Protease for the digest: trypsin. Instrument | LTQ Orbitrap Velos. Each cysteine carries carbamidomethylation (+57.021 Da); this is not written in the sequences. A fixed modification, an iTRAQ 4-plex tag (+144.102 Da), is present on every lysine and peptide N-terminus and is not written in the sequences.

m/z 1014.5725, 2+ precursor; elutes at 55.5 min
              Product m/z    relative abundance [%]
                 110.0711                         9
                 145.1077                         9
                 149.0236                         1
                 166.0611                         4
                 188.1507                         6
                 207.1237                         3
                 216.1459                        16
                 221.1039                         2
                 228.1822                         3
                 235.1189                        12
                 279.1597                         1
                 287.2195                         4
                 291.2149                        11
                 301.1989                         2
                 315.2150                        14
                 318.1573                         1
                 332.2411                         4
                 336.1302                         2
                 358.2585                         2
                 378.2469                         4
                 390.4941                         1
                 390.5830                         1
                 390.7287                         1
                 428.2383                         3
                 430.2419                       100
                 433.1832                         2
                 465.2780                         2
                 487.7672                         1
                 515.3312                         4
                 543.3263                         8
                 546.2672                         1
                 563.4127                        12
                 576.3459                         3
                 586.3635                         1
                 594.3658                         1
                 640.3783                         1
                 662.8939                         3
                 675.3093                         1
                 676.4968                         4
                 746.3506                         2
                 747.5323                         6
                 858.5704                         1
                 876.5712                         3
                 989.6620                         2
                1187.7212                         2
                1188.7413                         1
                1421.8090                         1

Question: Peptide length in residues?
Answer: The peptide has 14 residues.

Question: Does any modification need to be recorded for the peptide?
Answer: Yes, it bears oxidation on M7.

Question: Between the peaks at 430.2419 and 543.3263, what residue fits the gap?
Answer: Gap of 113.0844 observed, consistent with residue mass 113.0841 for leucine or isoleucine (L/I).

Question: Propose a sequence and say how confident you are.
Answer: AVDIPHM(ox)DIEALKK (confidence 0.99)

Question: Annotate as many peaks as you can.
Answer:
291.2149  y1
563.4127  y2
676.4968  y3
747.5323  y4
876.5712  y5
989.6620  y6
216.1459  b1
315.2150  b2
430.2419  b3
543.3263  b4
640.3783  b5
858.5704  y5-H2O
1187.7212  y8-CH4SO
188.1507  a1
287.2195  a2
515.3312  a4
207.1237  int PH-CO
235.1189  int PH
586.3635  int EALK
110.0711  immonium H
145.1077  tag ion
1188.7413  y8-CH4SO iso1